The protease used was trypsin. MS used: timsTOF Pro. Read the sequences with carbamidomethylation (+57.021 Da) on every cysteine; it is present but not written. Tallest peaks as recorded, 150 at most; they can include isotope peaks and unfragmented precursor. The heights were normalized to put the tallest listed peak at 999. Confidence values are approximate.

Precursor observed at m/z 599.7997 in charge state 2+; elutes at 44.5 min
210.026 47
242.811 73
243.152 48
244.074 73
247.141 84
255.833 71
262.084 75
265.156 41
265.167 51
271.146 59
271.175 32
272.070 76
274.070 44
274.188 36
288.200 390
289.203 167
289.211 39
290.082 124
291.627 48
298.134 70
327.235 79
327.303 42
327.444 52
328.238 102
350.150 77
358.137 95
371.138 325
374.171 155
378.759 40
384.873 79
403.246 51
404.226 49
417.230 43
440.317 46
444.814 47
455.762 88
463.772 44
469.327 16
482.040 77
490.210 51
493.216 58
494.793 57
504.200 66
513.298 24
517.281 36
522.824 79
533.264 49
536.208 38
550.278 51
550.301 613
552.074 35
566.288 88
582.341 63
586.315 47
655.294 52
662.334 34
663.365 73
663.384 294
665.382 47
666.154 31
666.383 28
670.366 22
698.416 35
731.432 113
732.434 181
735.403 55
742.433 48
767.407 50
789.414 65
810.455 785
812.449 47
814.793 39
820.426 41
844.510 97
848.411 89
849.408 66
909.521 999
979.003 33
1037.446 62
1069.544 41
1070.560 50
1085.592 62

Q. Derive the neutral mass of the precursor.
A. Subtract 1.00728 from the m/z and multiply the result by 2: 1197.585 Da.

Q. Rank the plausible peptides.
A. ECVFIFDLR [very high]

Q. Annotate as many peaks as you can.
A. {"288.200": "y2", "550.301": "y4", "663.384": "y5", "810.455": "y6", "909.521": "y7", "1069.544": "y8", "290.082": "b2", "536.208": "b4", "271.175": "y2-NH3", "533.264": "y4-NH3", "272.070": "b2-H2O", "371.138": "b3-H2O", "262.084": "a2", "289.203": "y2 M+1"}

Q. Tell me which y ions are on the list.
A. y2, y4, y5, y6, y7 and y8.

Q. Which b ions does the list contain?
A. b2 and b4.

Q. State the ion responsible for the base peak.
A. The peak at m/z 909.521 is y7: the last 7 residues (VFIFDLR), charge 1+.

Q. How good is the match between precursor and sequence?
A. Computed m/z 599.7999, giving -0.3 ppm error.